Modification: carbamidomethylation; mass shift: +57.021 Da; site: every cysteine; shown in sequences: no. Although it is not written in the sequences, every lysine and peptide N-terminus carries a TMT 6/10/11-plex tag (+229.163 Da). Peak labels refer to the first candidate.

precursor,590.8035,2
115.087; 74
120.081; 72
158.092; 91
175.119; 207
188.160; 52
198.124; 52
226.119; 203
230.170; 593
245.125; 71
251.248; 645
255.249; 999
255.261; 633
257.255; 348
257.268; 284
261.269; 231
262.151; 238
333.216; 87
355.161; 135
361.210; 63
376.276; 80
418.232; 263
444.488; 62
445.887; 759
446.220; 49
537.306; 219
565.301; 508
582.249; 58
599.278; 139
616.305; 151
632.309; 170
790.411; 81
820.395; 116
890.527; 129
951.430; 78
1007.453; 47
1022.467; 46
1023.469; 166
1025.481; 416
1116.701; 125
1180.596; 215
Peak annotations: 175.119 [y1] | 262.151 [y2] | 616.305 [y5] | 820.395 [y7] | 361.210 [b1] | 418.232 [b2] | 565.301 [b3] | 790.411 [b5] | 158.092 [y1-NH3] | 245.125 [y2-NH3] | 599.278 [y5-NH3] | 333.216 [a1] | 537.306 [a3] | 1180.596 [p] | 355.161 [internal PQE] | 120.081 [immonium F] | 230.170 [intact tag]
Candidate: MGFPQESR (99%)
PTMs: only the fixed ones
Molecular formula: C48[13C]4H82N13[15N]O15S
Bond coverage: 6 of 7
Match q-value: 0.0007
Protein's organism: Cyprinodon variegatus
Precursor neutral mass: 1179.592 Da

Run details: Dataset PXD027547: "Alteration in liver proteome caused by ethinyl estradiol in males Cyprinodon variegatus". Sample species: Cyprinodon variegatus. The sample: run type: fraction series; material: liver; sex: male; TMT mix: 5 ethinyl estradiol 100 ng/L pools and 5 solvent control (DMSO) pools; time: 7 days exposure. The proteins had been digested by trypsin. Instrument | LTQ Orbitrap Elite.